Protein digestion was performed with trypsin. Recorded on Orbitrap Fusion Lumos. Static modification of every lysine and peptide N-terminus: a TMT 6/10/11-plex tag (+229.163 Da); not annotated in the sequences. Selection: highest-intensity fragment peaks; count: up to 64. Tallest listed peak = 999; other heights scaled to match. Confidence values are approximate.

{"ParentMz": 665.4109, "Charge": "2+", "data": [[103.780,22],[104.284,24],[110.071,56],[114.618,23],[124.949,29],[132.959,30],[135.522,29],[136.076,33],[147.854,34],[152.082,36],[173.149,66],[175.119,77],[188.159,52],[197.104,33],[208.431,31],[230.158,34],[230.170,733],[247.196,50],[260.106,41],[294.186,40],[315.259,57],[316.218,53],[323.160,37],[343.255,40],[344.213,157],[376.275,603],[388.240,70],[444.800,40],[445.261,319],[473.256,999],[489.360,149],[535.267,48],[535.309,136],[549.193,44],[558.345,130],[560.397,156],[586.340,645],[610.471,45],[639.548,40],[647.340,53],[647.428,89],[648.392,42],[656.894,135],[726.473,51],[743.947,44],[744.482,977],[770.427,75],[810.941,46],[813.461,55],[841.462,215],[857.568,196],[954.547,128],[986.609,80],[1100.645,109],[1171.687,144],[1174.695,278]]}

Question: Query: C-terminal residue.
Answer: The residue is lysine (K).

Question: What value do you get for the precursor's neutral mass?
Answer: 1328.807 Da, found by subtracting 1.00728 from the m/z and multiplying the difference by 2.

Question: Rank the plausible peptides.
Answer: NELPSAIK (prob. 99%)

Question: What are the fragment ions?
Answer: 230.170 [tag ion], 316.218 [a1+], 344.213 [b1+], 376.275 [y1+], 445.261 [a2+], 473.256 [b2+], 489.360 [y2+], 558.345 [a3+], 560.397 [y3+], 586.340 [b3+], 647.428 [y4+], 656.894 [precursor-NH3++], 726.473 [y5-H2O+], 744.482 [y5+], 770.427 [b5+], 841.462 [b6+], 857.568 [y6+], 954.547 [b7+], 986.609 [y7+]

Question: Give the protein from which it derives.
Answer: Solute carrier family 38 member 1 (SLC38A1, A0A8I3SAV9), residues 171 to 178 (shared; other genes: 1).

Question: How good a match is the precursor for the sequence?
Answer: From the calculated m/z, 665.4107, an error of +0.2 ppm follows.

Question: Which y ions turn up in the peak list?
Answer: y1, y2, y3, y4, y5, y6 and y7.

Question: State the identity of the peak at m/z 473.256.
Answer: The ion b2+ gives the peak at m/z 473.256; it corresponds to the first 2 residues (NE), charge 1+.